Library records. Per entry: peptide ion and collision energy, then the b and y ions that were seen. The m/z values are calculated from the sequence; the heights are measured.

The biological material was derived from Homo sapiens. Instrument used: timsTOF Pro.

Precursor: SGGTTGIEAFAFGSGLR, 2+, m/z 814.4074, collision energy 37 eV
345.224/59 y3
404.178/39 b5
432.257/35 y4
461.199/36 b6
489.278/45 y5
574.283/37 b7
636.346/37 y6
703.326/35 b8
707.383/88 y7
774.363/44 b9
854.452/100 y8
921.431/37 b10
925.489/35 y9
992.468/18 b11
1054.532/51 y10
1167.616/24 y11
1224.637/58 y12
1325.685/33 y13

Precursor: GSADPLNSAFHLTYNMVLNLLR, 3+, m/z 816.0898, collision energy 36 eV
288.203/37 y2
331.125/12 b4
401.287/43 y3
428.178/35 b5
515.330/25 y4
541.262/27 b6
628.414/20 y5
656.320/55 b13++
675.384/44 y11++
727.482/22 y6
737.852/41 b14++
742.337/33 b8
813.374/27 b9
817.448/26 y13++
858.523/14 y7
896.482/33 y15++
909.928/9 b17++
953.504/30 y16++
972.566/32 y8
1010.046/31 y17++
1023.491/26 b19++
1058.572/100 y18++
1116.086/34 y19++
1135.629/19 y9
1151.604/33 y20++
1210.585/20 b12
1236.677/38 y10

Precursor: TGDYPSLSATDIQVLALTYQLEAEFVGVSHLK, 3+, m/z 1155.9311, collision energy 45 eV
437.167/61 b4
543.801/79 y10++
621.251/100 b6
640.378/51 y6
734.336/54 b7
810.425/19 y14++
886.515/49 y8
1059.086/45 y19++
1108.479/18 b11
1123.115/80 y20++
1287.694/29 y23++
1328.721/21 y12
1349.622/23 b13
1515.313/41 y28++

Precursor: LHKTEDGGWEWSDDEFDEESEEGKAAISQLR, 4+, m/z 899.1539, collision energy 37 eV
419.706/6 b8++
503.294/77 y4
512.746/69 b9++
577.267/89 b10++
670.307/81 b11++
687.415/15 y6
713.823/64 b12++
724.362/27 b6
758.452/31 y7
771.336/65 b13++
828.850/56 b14++
831.402/43 y15++
893.371/100 b15++
904.937/69 y16++
943.568/85 y9
1024.485/67 b9
1026.971/76 y18++
1128.001/50 y20++
1153.527/23 b10
1339.607/25 b11

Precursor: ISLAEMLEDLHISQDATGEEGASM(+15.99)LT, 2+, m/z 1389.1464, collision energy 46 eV
380.185/93 y3
514.287/40 b5
595.276/75 y6
724.318/50 y7
758.412/100 b7